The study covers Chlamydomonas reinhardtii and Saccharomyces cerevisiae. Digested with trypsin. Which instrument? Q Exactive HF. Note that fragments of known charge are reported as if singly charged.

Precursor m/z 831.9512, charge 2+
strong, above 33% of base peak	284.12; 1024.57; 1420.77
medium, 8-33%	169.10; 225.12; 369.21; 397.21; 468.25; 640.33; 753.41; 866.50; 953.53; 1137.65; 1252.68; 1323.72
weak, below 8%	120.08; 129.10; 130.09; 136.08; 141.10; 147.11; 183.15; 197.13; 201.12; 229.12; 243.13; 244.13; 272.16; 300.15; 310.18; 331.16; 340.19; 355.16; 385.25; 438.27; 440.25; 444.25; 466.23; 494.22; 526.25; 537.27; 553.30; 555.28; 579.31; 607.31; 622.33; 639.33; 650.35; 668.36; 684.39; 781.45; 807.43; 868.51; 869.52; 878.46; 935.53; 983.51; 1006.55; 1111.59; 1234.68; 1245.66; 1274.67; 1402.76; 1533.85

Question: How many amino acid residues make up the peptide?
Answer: It contains 15 residues.

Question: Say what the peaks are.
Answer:
* 1420.77 = y13
* 284.12 = int. PAD
* 1024.57 = y9
* 953.53 = y8
* 1252.68 = y11
* 640.33 = y5
* 397.21 = int. IPAD
* 1323.72 = y12
* 1137.65 = y10
* 753.41 = y6
* 468.25 = int. PADIA
* 225.12 = b2-18
* 866.50 = y7
* 169.10 = int. PA
* 438.27 = y3
* 1402.76 = y13-18
* 141.10 = int. PA-28
* 310.18 = y2
* 129.10 = y1-18
* 555.28 = int. PADIAS
* 553.30 = y4
* 340.19 = b3
* 668.36 = b13-18^2
* 147.11 = y1
* 1533.85 = y14
* 201.12 = int. SL
* 1006.55 = y9-18
* 1234.68 = y11-18
* 243.13 = b2
* 639.33 = b6
* 526.25 = b5
* 300.15 = int. ADI
* 331.16 = int. SDK
* 244.13 = int. DK
* 136.08 = Imm-Y
* 494.22 = int. SDKY
* 130.09 = y1-17
* 935.53 = y8-18
* 444.25 = int. ISDK
* 272.16 = int. IAS
* 385.25 = int. IASL
* 229.12 = int. DI

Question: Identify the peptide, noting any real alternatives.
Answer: [Acetyl]-SIPADIASLISDKYK
Assignment confidence: 0.99

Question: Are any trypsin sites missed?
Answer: 1 altogether: after K13.

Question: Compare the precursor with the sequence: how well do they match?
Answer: The m/z should be 831.9511 in theory, so the error is +0.1 ppm.

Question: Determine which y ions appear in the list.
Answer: y1, y2, y3, y4, y5, y6, y7, y8, y9, y10, y11, y12, y13 and y14.